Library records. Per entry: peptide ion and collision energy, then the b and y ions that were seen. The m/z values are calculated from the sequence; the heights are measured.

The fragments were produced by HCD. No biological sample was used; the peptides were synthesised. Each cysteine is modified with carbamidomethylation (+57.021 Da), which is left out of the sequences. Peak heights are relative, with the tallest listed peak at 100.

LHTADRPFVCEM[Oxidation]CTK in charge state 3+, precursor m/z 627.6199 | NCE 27
[147.11, 2] y1
[248.16, 2] y2
[251.15, 47] b2
[352.20, 5] b3
[555.23, 1] y4
[672.30, 3] y10^2
[729.81, 2] y11^2
[737.33, 1] b12^2
[765.33, 16] y12^2
[815.85, 100] y13^2
[844.30, 2] y6
[884.38, 2] y14^2
[1187.49, 1] y9

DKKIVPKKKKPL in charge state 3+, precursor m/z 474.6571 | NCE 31
[229.15, 56] y2
[244.13, 21] b2
[292.69, 3] b5^2
[307.22, 14] y5^2
[341.22, 6] b6^2
[357.25, 8] y3
[372.22, 4] b3
[405.27, 12] b7^2
[419.80, 54] y7^2
[469.31, 68] b8^2
[485.34, 12] y4
[525.87, 28] y9^2
[533.36, 9] b9^2
[584.38, 16] b5
[589.92, 100] y10^2
[597.41, 22] b10^2
[613.44, 20] y5
[741.53, 7] y6
[838.59, 23] y7
[937.66, 4] y8

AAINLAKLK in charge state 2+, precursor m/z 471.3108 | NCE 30
[143.08, 27] b2
[147.11, 21] y1
[256.17, 16] b3
[260.20, 20] y2
[343.73, 8] y6^2
[370.21, 15] b4
[388.29, 16] y3
[400.27, 40] y7^2
[435.79, 18] y8^2
[459.33, 38] y4
[483.29, 6] b5
[554.33, 3] b6
[572.41, 39] y5
[686.46, 100] y6
[795.51, 5] b8
[799.54, 35] y7
[870.58, 4] y8

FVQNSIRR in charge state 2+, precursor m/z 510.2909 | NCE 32
[175.12, 100] y1
[247.14, 46] b2
[266.17, 2] y4^2
[323.19, 7] y5^2
[331.22, 3] y2
[375.20, 19] b3
[387.22, 60] y6^2
[436.76, 41] y7^2
[444.30, 5] y3
[531.34, 10] y4
[576.28, 4] b5
[645.38, 23] y5
[773.44, 35] y6
[845.46, 56] b7
[872.51, 2] y7

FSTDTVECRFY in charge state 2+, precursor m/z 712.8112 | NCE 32
[182.08, 17] y1
[235.11, 38] b2
[329.15, 8] y2
[336.16, 2] b3
[437.20, 1] y6^2
[451.18, 10] b4
[485.25, 16] y3
[487.72, 1] y7^2
[545.24, 3] y8^2
[548.74, 1] b9^2
[552.23, 4] b5
[645.28, 59] y4
[651.30, 1] b6
[774.32, 100] y5
[873.39, 59] y6
[974.44, 61] y7
[1089.47, 41] y8
[1096.47, 5] b9
[1190.51, 39] y9
[1277.55, 24] y10

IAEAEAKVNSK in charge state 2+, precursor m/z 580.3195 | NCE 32
[147.11, 27] y1
[185.13, 93] b2
[234.14, 20] y2
[314.17, 35] b3
[348.19, 20] y3
[385.21, 12] b4
[388.22, 7] y7^2
[423.74, 43] y8^2
[447.26, 33] y4
[488.26, 45] y9^2
[523.78, 100] y10^2
[575.35, 27] y5
[646.39, 54] y6
[775.43, 48] y7
[846.47, 83] y8
[975.51, 83] y9
[1046.55, 51] y10

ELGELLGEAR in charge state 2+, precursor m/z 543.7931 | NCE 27
[175.12, 3] y1
[243.13, 19] b2
[246.16, 18] y2
[300.16, 23] b3
[329.70, 3] y6^2
[375.20, 6] y3
[422.73, 1] y8^2
[429.20, 8] b4
[432.22, 100] y4
[479.27, 3] y9^2
[542.28, 5] b5
[545.30, 64] y5
[655.37, 1] b6
[658.39, 37] y6
[787.43, 5] y7
[844.45, 44] y8

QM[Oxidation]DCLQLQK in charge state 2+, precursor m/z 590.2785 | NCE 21
[147.11, 83] y1
[275.17, 70] y2
[276.10, 28] b2
[388.26, 100] y3
[391.13, 28] b3
[452.73, 10] y7^2
[516.31, 95] y4
[526.25, 9] y8^2
[629.40, 43] y5
[664.24, 16] b5
[789.43, 23] y6
[792.30, 12] b6
[904.46, 81] y7
[1033.44, 10] b8
[1051.49, 3] y8

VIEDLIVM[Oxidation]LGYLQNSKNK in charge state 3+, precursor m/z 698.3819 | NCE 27
[213.16, 27] b2
[261.16, 2] y2
[342.20, 4] b3
[457.23, 6] b4
[476.28, 1] y4
[526.28, 1] y9^2
[570.31, 6] b5
[582.82, 1] y10^2
[590.33, 2] y5
[656.34, 6] y11^2
[683.40, 2] b6
[705.87, 20] y12^2
[718.38, 3] y6
[762.42, 17] y13^2
[818.96, 10] y14^2
[831.47, 2] y7
[876.47, 24] y15^2
[940.99, 100] y16^2
[994.53, 2] y8
[997.53, 10] y17^2
[1051.55, 6] y9
[1164.64, 3] y10
[1311.67, 2] y11
[1410.74, 2] y12

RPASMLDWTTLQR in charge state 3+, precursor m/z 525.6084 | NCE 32
[175.12, 14] y1
[254.16, 3] b2
[259.16, 3] y4^2
[303.18, 16] y2
[309.68, 2] y5^2
[325.20, 3] b3
[328.68, 3] b6^2
[386.19, 4] b7^2
[402.72, 2] y6^2
[412.23, 13] b4
[416.26, 29] y3
[479.23, 6] b8^2
[517.31, 80] y4
[529.76, 2] b9^2
[543.27, 58] b5
[618.36, 77] y5
[656.35, 22] b6
[771.38, 100] b7
[804.44, 20] y6
[919.46, 15] y7
[957.46, 11] b8
[1032.55, 1] y8
[1058.51, 1] b9

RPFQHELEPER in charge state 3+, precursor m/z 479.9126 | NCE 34
[175.12, 37] y1
[201.11, 5] y3^2
[254.16, 10] b2
[265.15, 2] b4^2
[304.16, 3] y2
[333.68, 57] b5^2
[398.20, 82] b6^2
[401.21, 100] y3
[454.74, 19] b7^2
[455.22, 17] y7^2
[519.25, 15] y8^2
[529.29, 97] b4
[530.26, 40] y4
[567.79, 2] b9^2
[592.79, 1] y9^2
[632.31, 3] b10^2
[641.31, 6] y10^2
[643.34, 86] y5
[666.35, 31] b5
[772.38, 40] y6
[795.39, 7] b6
[908.47, 1] b7
[909.44, 8] y7
[1037.52, 3] b8

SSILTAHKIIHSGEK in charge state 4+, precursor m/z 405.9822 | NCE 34
[147.11, 100] y1
[175.07, 30] b2
[276.16, 11] y2
[279.14, 14] y5^2
[333.18, 26] y3
[373.88, 8] y10^3
[407.56, 15] y11^3
[420.21, 65] y4
[430.25, 5] b12^3
[445.26, 13] y12^3
[456.27, 9] y8^2
[524.80, 68] y9^2
[557.27, 57] y5
[560.32, 36] y10^2
[610.84, 49] y11^2
[667.38, 42] y12^2
[670.35, 49] y6
[783.44, 57] y7
[911.53, 50] y8
[1048.59, 9] y9

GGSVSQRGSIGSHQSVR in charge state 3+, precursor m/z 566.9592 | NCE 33
[115.05, 3] b2
[175.12, 9] y1
[202.08, 13] b3
[274.19, 1] y2
[301.15, 2] b4
[313.67, 17] y5^2
[357.19, 8] y6^2
[361.22, 12] y3
[385.70, 13] y7^2
[442.24, 4] y8^2
[489.28, 30] y4
[514.27, 2] y10^2
[592.32, 7] y11^2
[605.80, 3] b13^2
[626.34, 13] y5
[656.35, 11] y12^2
[669.83, 4] b14^2
[672.34, 1] b7
[699.86, 100] y13^2
[713.37, 9] y6
[729.36, 1] b8
[749.40, 23] y14^2
[770.39, 24] y7
[792.91, 16] y15^2
[816.40, 9] b9
[883.47, 3] y8
[929.48, 4] b10
[970.51, 1] y9
[986.50, 5] b11
[1027.53, 3] y10
[1073.53, 8] b12